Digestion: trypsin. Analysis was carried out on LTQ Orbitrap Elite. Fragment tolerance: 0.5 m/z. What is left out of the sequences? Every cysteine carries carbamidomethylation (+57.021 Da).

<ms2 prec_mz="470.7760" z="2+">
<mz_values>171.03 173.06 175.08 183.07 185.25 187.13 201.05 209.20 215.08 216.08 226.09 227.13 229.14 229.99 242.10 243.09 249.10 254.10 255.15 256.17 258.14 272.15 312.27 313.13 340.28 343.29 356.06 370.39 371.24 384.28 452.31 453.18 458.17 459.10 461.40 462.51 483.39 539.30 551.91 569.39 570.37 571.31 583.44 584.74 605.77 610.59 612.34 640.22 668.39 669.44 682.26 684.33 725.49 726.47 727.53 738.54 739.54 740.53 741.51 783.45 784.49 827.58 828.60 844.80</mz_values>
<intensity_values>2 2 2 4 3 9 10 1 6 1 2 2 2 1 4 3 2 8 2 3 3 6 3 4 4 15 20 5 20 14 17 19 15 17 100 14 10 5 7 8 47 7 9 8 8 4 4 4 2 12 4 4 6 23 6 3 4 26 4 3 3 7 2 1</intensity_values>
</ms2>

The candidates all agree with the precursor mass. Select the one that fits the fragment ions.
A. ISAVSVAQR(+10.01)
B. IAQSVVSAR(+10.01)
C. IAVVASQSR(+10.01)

It's A: ISAVSVAQR(+10.01).

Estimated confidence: 0.99
Interpreted peaks: 173.06 = a2+, 183.07 = b2-H2O+, 185.25 = y1+, 201.05 = b2+, 254.10 = b3-H2O+, 272.15 = b3+, 313.13 = y2+, 343.29 = a4+, 371.24 = b4+, 384.28 = y3+, 458.17 = b5+, 461.40 = parent-H2O++, 483.39 = y4+, 539.30 = b6-H2O+, 570.37 = y5+, 571.31 = y5+ iso1, 669.44 = y6+, 738.54 = b8-H2O+, 739.54 = b8-NH3+, 740.53 = y7+, 741.51 = y7+ iso1, 827.58 = y8+, 828.60 = y8+ iso1